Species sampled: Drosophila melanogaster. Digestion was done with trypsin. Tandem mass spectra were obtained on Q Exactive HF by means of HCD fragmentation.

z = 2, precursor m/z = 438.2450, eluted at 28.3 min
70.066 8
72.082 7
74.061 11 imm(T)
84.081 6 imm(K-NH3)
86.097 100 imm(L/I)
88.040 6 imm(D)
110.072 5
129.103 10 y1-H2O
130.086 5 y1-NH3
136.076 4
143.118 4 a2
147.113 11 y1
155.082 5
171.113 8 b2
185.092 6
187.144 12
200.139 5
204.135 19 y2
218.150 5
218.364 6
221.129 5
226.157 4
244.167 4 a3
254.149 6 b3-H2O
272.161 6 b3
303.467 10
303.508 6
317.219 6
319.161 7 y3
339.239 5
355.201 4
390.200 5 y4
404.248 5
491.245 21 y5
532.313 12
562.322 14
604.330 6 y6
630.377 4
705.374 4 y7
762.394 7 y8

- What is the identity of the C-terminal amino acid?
  Lysine (K).

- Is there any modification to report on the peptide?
  No, nothing to report.

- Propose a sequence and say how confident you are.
  LGTITADGK, probability 0.99

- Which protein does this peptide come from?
  Ubiquitin carboxyl-terminal hydrolase (Usp5, Q9VZU7), residues 253 to 261.

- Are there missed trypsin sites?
  None.